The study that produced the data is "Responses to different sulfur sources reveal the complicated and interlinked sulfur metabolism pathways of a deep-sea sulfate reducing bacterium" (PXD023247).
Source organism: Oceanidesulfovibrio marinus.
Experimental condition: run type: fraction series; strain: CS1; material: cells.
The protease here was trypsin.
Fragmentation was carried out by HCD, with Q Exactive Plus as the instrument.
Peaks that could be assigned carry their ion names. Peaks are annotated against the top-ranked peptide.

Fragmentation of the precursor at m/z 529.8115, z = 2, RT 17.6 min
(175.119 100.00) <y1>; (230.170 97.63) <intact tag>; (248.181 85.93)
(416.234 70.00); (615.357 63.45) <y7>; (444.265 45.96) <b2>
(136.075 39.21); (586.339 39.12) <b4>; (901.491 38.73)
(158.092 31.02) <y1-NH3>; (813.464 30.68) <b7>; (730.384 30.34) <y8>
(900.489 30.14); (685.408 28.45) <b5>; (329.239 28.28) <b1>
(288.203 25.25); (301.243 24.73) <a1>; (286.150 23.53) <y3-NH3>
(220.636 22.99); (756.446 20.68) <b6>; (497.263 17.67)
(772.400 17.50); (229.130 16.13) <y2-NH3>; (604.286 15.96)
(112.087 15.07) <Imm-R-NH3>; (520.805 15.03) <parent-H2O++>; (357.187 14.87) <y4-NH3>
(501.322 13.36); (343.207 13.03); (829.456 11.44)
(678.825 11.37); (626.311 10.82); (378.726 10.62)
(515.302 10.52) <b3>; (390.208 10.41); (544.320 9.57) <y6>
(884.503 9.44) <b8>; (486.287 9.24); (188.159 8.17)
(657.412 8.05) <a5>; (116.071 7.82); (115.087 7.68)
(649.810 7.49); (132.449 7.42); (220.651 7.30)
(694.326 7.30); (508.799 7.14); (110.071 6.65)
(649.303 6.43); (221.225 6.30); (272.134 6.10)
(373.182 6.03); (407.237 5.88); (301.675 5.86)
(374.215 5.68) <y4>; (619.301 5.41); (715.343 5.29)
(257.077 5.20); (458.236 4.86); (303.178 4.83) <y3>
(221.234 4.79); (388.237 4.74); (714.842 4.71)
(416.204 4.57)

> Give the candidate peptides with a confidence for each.
(+229.16)-VDAAVAGAR - confident, 99%

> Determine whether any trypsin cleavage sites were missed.
No site was missed.

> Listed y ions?
y1, y3, y4, y6, y7 and y8.

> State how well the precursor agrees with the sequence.
We calculate m/z 529.8114, so the error is +0.1 ppm.

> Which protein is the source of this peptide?
Acyl-CoA dehydrogenase (E8L03_08910, A0ABX6NEM8), residues 669 to 677 (not unique: other genes encoding it, 1).